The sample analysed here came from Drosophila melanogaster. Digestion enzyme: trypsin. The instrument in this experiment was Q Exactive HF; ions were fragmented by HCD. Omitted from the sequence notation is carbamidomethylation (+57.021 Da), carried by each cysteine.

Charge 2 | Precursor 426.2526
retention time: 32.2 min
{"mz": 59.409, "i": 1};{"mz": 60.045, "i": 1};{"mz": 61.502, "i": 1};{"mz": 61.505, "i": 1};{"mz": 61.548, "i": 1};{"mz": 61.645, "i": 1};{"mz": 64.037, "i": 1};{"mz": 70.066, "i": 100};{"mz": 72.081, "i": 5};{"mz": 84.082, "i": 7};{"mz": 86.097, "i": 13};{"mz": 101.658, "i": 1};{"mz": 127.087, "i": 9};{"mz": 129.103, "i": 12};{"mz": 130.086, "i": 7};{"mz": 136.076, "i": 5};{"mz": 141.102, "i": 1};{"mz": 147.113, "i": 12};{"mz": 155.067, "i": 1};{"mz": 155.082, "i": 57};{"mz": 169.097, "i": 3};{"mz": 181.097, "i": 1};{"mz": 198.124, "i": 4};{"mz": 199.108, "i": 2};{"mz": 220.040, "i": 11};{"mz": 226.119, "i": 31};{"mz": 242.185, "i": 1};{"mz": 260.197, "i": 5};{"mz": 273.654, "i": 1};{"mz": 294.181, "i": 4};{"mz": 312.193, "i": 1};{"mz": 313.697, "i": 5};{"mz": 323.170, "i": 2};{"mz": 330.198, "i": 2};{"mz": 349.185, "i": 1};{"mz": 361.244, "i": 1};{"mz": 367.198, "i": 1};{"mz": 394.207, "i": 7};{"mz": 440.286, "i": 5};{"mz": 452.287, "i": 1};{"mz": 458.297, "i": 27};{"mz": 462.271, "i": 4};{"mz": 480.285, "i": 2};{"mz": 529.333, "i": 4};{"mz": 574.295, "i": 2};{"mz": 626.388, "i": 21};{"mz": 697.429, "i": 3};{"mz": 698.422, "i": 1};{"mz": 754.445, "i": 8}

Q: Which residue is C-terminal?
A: Lysine, symbol K.

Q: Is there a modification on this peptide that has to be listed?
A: None.

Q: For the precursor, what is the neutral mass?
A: It comes to 850.491 Da, via (m/z − 1.00728) × 2.

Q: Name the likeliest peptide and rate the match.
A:
#1 PGAPAPTLK (confidence 99%)

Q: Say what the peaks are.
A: y1 147.113, y2 260.197, y3 361.244, y4 458.297, y5 529.333, y6 626.388, y6++ 313.697, y7 697.429, y8 754.445, b2 155.082, b3 226.119, b4 323.170, b5 394.207, y1-H2O 129.103, y1-NH3 130.086, y2-H2O 242.185, y4-H2O 440.286, b7-H2O 574.295, a2 127.087, a3 198.124, int AP-CO 141.102, int AP 169.097, int PT-H2O 181.097, int PT 199.108, int PTL-H2O 294.181, int PTL 312.193, int PAPT 367.198, int PAPTL 480.285, immonium P 70.066, immonium K-NH3 84.082, immonium L/I 86.097

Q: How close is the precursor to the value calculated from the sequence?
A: The calculated m/z equals 426.2529; accordingly, the error equals -0.7 ppm.

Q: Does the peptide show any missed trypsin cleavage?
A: There are none.

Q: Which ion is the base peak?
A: m/z 70.066 is labelled immonium P, which refers to the immonium ion of proline.

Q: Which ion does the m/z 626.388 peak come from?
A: At m/z 626.388: y6, corresponding to the last 6 residues (PAPTLK), charge 1+.